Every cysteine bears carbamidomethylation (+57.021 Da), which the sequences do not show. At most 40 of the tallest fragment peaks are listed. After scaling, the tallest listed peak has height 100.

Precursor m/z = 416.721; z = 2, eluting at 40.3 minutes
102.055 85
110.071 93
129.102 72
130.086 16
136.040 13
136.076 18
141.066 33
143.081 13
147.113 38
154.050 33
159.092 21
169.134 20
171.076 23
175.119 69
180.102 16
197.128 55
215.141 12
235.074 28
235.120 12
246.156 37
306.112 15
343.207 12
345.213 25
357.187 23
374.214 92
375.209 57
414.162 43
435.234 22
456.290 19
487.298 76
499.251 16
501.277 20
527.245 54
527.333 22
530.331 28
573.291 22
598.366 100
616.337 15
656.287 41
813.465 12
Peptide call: SM(ox)AALAPR (confidence 0.99)
Mods: oxidation on M2
Formula: C34H61N11O11S
Theoretical neutral mass: 831.4273 Da
Backbone bonds with an ion: 5 of 7
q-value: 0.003
Peaks accounted for:
102.055 85 unknown
110.071 93 unknown
129.102 72 unknown
130.086 16 unknown
136.040 13 unknown
136.076 18 unknown
141.066 33 unknown
143.081 13 unknown
147.113 38 unknown
154.050 33 unknown
159.092 21 unknown
169.134 20 unknown
171.076 23 b2-CH4SO
175.119 69 y1
180.102 16 unknown
197.128 55 unknown
215.141 12 unknown
235.074 28 b2
235.120 12 unknown
246.156 37 unknown
306.112 15 b3
343.207 12 y3
345.213 25 unknown
357.187 23 unknown
374.214 92 unknown
375.209 57 unknown
414.162 43 unknown
435.234 22 unknown
456.290 19 y4
487.298 76 unknown
499.251 16 unknown
501.277 20 unknown
527.245 54 unknown
527.333 22 y5
530.331 28 unknown
573.291 22 unknown
598.366 100 y6
616.337 15 unknown
656.287 41 unknown
813.465 12 unknown
Another precursor seems to contribute: HPVTPWGKPTK, 3+, precursor 416.57. Ions: 147.11 = y1, 235.12 = b2, 345.21 = y3, 435.23 = b4, 530.33 = y5, 813.47 = y7

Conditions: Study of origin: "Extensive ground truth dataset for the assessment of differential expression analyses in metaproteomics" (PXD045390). Enzyme used for proteolysis: trypsin. The mass spectrometer used was Orbitrap Exploris 480, with HCD as the fragmentation method.